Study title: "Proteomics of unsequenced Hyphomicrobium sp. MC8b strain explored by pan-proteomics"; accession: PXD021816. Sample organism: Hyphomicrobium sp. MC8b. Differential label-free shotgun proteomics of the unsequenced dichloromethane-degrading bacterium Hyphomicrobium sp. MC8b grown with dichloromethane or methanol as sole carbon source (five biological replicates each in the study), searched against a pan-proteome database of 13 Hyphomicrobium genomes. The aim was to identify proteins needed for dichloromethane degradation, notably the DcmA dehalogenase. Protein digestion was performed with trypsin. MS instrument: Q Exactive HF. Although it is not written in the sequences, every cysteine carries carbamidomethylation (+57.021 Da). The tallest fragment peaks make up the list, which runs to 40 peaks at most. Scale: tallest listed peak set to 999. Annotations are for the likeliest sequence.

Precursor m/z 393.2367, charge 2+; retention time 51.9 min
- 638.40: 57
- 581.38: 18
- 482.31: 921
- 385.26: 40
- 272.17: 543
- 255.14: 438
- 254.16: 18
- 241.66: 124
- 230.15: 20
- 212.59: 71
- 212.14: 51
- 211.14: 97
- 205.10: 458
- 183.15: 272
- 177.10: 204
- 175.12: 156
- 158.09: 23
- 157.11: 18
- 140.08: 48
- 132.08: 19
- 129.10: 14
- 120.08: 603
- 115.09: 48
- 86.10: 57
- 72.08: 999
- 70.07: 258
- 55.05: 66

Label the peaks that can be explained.
y(1) +R at 175.12, y(2) +P at 272.17, y(3) +I at 385.26, y(4) +P at 482.31, y(4)^2+ at 241.66, y(5) +V at 581.38, y(6) +G at 638.40, b(2) +FG at 205.10, y(1)-18 at 157.11, y(1)-17 at 158.09, y(2)-18 at 254.16, y(2)-17 at 255.14, a(2) at 177.10, int(PI-28) at 183.15, int(PI) at 211.14, imm P at 70.07, imm V at 72.08, imm L/I at 86.10, imm F at 120.08

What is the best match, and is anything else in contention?
FGVPIPR
Certainty: almost certain
Could also be: -

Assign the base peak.
The m/z 72.08 peak is imm V, meaning the immonium ion of valine.

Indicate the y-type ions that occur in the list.
y1, y2, y3, y4, y5 and y6.